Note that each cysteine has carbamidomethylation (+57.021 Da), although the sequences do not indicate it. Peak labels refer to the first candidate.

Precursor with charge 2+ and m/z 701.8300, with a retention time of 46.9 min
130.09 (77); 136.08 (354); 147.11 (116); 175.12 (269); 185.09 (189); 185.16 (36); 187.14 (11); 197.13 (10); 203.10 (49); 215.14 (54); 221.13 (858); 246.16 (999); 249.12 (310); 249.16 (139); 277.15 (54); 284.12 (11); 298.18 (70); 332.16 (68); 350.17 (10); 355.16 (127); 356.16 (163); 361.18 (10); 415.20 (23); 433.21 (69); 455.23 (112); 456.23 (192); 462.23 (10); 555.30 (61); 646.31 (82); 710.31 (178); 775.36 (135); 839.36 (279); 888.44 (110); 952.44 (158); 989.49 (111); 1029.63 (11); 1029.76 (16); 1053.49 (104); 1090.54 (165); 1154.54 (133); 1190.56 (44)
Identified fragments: 175.12: y1; 185.09: internal TT-H2O; 187.14: internal TL-CO; 197.13: internal TL-H2O; 203.10: internal TT; 215.14: internal TL; 221.13: a2; 246.16: y2; 249.12: b2; 332.16: b3-H2O; 350.17: b3; 361.18: y3; 433.21: b4-H2O; 462.23: y4; 646.31: y6-CH4SO; 710.31: y6; 775.36: y7-CH4SO; 839.36: y7; 888.44: y8-CH4SO; 952.44: y8; 989.49: y9-CH4SO; 1053.49: y9; 1090.54: y10-CH4SO; 1154.54: y10
Possible peptides:
  TFTTLETM[Oxidation]TN[Deamidated]AR - 99%
Matched intensity: 73%
Neutral mass: 1401.645 Da
Order not shown by the fragments: T1-F2, T7-M8

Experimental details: enzyme=trypsin. Instrument for these spectra: Q Exactive.